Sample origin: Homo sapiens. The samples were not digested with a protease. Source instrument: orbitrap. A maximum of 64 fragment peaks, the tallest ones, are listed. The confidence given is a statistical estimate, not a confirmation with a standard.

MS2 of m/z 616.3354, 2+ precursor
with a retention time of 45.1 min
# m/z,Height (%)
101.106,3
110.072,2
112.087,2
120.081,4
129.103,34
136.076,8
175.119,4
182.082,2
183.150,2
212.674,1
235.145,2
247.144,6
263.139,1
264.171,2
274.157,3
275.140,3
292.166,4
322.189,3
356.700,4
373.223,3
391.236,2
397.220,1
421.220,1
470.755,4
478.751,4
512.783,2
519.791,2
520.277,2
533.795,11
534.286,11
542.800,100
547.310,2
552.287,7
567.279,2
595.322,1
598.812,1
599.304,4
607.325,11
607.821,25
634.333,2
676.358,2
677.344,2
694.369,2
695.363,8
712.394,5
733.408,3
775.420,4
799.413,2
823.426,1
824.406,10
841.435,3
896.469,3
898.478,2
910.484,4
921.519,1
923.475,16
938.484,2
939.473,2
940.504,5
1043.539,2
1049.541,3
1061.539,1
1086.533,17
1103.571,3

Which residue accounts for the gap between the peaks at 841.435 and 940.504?
Gap: 99.069 | Match: valine (V) | Residue mass: 99.068

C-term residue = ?
F, phenylalanine.

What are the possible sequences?
KYVESFRRF
Estimated probability: 0.99

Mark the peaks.
m/z 101.106: a1
m/z 112.087: immonium R-NH3
m/z 120.081: immonium F
m/z 136.076: immonium Y
m/z 235.145: internal-YV-CO
m/z 263.139: internal-YV
m/z 264.171: a2
m/z 274.157: b2-H2O
m/z 275.140: b2-NH3
m/z 292.166: b2
m/z 322.189: y2
m/z 356.700: y5++
m/z 373.223: b3-H2O
m/z 391.236: b3
m/z 421.220: y6++
m/z 470.755: y7++
m/z 520.277: b4
m/z 533.795: b8++
m/z 547.310: internal-SFRR
m/z 552.287: y8++
m/z 607.325: precursor-H2O++
m/z 607.821: precursor-NH3++
m/z 695.363: y5-NH3
m/z 712.394: y5
m/z 823.426: y6-H2O
m/z 824.406: y6-NH3
m/z 841.435: y6
m/z 910.484: b7
m/z 923.475: y7-NH3
m/z 940.504: y7
m/z 1086.533: y8-NH3
m/z 1103.571: y8